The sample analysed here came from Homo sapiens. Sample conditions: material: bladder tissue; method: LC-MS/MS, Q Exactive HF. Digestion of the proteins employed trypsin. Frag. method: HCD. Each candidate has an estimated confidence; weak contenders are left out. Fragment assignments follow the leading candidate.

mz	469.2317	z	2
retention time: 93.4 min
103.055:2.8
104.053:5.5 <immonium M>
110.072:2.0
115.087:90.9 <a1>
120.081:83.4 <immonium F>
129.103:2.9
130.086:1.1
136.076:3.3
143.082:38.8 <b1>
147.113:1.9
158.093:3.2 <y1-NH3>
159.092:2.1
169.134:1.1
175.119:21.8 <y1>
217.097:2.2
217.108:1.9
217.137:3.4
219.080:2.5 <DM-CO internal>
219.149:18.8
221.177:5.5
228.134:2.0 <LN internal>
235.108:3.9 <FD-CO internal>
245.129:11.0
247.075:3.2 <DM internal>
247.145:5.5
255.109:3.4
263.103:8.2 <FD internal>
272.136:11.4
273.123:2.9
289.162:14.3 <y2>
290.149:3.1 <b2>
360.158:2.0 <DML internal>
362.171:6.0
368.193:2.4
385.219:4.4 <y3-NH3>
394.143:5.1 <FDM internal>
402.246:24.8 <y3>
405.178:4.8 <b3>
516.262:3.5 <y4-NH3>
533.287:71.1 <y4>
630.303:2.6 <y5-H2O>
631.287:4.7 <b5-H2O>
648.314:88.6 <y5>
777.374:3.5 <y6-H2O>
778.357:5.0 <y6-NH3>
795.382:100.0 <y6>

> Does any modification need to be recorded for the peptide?
Yes, it is modified: carbamylation on the N-terminus.

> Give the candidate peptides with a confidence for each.
[+43.0058]-VFDMLNR 99%